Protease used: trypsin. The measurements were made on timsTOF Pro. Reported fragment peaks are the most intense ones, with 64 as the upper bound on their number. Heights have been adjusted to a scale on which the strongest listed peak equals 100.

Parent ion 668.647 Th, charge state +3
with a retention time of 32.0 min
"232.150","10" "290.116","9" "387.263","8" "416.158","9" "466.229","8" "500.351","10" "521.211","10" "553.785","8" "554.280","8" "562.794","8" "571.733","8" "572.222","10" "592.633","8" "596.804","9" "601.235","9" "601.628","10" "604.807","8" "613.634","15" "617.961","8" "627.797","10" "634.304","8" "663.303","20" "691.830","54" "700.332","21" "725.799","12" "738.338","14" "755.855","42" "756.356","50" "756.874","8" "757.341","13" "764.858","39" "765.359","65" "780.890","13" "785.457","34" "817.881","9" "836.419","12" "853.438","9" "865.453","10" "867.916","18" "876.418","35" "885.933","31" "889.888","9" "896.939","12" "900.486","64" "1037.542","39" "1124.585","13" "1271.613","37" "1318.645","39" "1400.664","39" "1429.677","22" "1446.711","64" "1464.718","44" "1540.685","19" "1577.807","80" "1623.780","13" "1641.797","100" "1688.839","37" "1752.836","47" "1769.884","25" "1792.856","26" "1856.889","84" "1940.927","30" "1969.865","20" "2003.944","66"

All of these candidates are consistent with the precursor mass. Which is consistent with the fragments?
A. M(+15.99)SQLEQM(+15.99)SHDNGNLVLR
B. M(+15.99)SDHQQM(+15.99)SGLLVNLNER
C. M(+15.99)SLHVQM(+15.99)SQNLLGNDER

It's A: M(+15.99)SQLEQM(+15.99)SHDNGNLVLR. Totals of matched b and y ions: 12 for A, 2 for B and 2 for C.

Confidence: 99%
Matched peaks:
y4: 500.351
y7: 785.457
y8: 900.486
y9: 1037.542
y10: 1124.585
y10++: 562.794
y11: 1271.613
y12++: 700.332
y13++: 764.858
y14: 1641.797
y15: 1769.884
y16: 1856.889
y10-H2O++: 553.785
y10-NH3++: 554.280
y11-NH3++: 627.797
y12-NH3++: 691.830
y13-CH4SO: 1464.718
y13-H2O++: 755.855
y13-NH3++: 756.356
y14-CH4SO: 1577.807
y14-H2O: 1623.780
y15-NH3: 1752.836
y15-H2O++: 876.418
b10-H2O++: 601.235
y13++ M+1: 765.359